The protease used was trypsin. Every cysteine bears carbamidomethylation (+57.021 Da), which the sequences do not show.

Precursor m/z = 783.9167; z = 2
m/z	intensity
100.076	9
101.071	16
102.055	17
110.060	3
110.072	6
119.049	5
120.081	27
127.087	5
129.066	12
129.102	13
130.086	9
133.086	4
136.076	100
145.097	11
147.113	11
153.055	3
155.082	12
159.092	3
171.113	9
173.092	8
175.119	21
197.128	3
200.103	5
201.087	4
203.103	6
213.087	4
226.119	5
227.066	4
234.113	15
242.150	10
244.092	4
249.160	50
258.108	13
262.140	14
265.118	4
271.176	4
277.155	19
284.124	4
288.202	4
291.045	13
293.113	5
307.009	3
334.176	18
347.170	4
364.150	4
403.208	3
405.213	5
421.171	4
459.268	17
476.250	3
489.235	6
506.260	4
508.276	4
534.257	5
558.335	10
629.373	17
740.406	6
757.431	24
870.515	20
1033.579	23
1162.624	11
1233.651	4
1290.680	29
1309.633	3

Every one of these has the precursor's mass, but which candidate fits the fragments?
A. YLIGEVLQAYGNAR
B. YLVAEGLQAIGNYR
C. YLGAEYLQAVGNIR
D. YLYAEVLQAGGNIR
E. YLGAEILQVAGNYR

Option C. Matched b and y fragment ions: 3 for A, 3 for B, 15 for C, 5 for D and 9 for E.

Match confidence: near certain
Assigned peaks: 101.071 (immonium Q) | 102.055 (immonium E) | 129.066 (int(GA)) | 136.076 (immonium Y) | 171.113 (int(LG)) | 173.092 (int(AE-28)) | 175.119 (y1) | 200.103 (int(QA)) | 201.087 (int(AE)) | 242.150 (int(LQ)) | 249.160 (a2) | 258.108 (int(GAE)) | 265.118 (int(EY-28)) | 271.176 (y2-17) | 277.155 (b2) | 288.202 (y2) | 293.113 (int(EY)) | 334.176 (b3) | 364.150 (int(AEY)) | 405.213 (b4) | 421.171 (int(GAEY)) | 459.268 (y4) | 476.250 (int(YLQA)) | 506.260 (a5) | 534.257 (b5) | 558.335 (y5) | 629.373 (y6) | 740.406 (y7-17) | 757.431 (y7) | 870.515 (y8) | 1033.579 (y9) | 1162.624 (y10) | 1233.651 (y11) | 1290.680 (y12)